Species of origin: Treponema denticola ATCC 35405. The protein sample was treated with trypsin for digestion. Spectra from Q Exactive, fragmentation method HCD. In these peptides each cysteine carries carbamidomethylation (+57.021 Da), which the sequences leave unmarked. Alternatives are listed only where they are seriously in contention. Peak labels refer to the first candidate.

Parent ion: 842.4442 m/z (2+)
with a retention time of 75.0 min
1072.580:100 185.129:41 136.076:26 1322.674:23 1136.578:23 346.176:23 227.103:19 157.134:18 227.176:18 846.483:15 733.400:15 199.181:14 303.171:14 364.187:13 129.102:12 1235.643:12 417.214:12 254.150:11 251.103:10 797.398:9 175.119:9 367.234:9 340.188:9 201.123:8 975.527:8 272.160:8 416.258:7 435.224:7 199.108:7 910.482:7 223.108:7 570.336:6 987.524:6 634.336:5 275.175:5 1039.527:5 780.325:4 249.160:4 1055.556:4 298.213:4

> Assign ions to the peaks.
136.076 Y immonium; 157.134 a2+; 175.119 y1+; 185.129 b2+; 254.150 internal AIS-H2O; 272.160 internal AIS; 298.213 b3+; 340.188 internal PEI; 346.176 internal ISY-H2O; 364.187 internal ISY; 367.234 b4-H2O+; 416.258 y3+; 435.224 internal AISY; 570.336 y5-CH4SO+; 634.336 y5+; 733.400 y6-CH4SO+; 797.398 y6+; 846.483 y7-CH4SO+; 910.482 y7+; 975.527 y8-CH4SO+; 1039.527 y8+; 1072.580 y9-CH4SO+; 1136.578 y9+; 1235.643 y10-CH4SO+; 1322.674 y11-CH4SO+

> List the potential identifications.
IAISYPEIYAM(ox)QIR [99%]